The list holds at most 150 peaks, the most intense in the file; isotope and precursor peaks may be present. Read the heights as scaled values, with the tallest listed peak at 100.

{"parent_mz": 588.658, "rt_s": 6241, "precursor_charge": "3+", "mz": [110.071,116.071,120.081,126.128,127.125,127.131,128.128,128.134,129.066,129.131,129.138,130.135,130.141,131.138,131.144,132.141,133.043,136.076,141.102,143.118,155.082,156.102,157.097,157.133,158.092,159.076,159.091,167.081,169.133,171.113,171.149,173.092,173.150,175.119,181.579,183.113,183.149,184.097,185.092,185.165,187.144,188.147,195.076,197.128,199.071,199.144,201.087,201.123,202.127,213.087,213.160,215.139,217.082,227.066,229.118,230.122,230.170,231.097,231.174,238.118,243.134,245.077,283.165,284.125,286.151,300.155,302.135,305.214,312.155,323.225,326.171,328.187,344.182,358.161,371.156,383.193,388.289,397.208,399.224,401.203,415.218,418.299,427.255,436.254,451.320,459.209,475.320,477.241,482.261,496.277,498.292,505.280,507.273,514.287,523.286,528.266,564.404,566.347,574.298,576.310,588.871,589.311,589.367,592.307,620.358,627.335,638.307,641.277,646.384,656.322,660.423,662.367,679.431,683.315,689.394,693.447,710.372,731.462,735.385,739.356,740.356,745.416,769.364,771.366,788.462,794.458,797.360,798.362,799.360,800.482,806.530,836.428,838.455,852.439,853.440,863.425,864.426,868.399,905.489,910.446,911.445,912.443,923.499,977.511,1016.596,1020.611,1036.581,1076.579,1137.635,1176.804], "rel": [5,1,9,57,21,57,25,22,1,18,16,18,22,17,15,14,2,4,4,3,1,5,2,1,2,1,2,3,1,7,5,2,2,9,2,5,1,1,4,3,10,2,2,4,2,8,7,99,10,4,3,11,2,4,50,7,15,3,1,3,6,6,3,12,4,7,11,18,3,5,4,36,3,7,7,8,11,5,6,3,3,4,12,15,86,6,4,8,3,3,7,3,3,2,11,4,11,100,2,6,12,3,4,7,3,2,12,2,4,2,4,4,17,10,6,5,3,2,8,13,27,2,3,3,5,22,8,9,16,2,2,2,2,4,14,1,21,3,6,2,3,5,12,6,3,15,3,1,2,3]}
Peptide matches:
* DIVVAETLEDLDK(tmtpro) | very strong, 99%
Mods: a TMTpro tag on K13; Formula: C71[13C]7H131N15[15N]2O28; Share of listed intensity explained: 66%; Backbone bonds with an ion: 11 of 12; Precursor neutral mass: 1762.952 Da; Stretches of unproven order: D1-I2
Fragment assignments: y1 +K(tmtpro) (451.320), y2 +D (566.347), y3 +L (679.431), y4 +D (794.458), y5 +E (923.499), y6 +L (1036.581), y7 +T (1137.635), b2 +DI (229.118), b3 +V (328.187), b4 +V (427.255), b5 +A (498.292), b6 +E (627.335), y5-H2O (905.489), b7-H2O (710.372), a2 (201.123), internal VA-CO (143.118), internal VA (171.113), internal VV-CO (171.149), internal AE-CO (173.092), internal IV-CO (185.165), internal TL-CO (187.144), internal TL-H2O (197.128), internal VV (199.144), internal AE (201.087), internal ET-H2O (213.087), internal IV (213.160), internal TL (215.139), internal ED-CO (217.082), internal ED-H2O (227.066), internal ET (231.097), internal LE (243.134), internal ED (245.077), internal AET-H2O (284.125), internal VAE (300.155), internal AET (302.135), internal ETL-H2O (326.171), internal ETL (344.182), internal LED (358.161), internal VVAE (399.224), internal VAET (401.203), internal AETL (415.218), internal TLED (459.209), whole tag (305.214), tag reporter (126.128), tag reporter (127.125), tag reporter (127.131), tag reporter (128.128), tag reporter (128.134), tag reporter (129.131), tag reporter (129.138), tag reporter (130.135), tag reporter (130.141), tag reporter (131.138), tag reporter (131.144), tag reporter (132.141), internal TL-CO 13C (188.147), a2 13C (202.127), b2 13C (230.122)

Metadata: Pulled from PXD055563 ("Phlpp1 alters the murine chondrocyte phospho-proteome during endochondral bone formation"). Organism of origin: Mus musculus. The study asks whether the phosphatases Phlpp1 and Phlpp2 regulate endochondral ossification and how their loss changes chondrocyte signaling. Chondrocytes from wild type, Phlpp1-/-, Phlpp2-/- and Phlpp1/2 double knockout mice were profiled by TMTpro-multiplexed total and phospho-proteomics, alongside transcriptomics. Recorded for this sample: material: chondrocytes; extract: total protein (unenriched); fraction: 08. Proteins were proteolysed with trypsin. Instrument used: Orbitrap Fusion Lumos.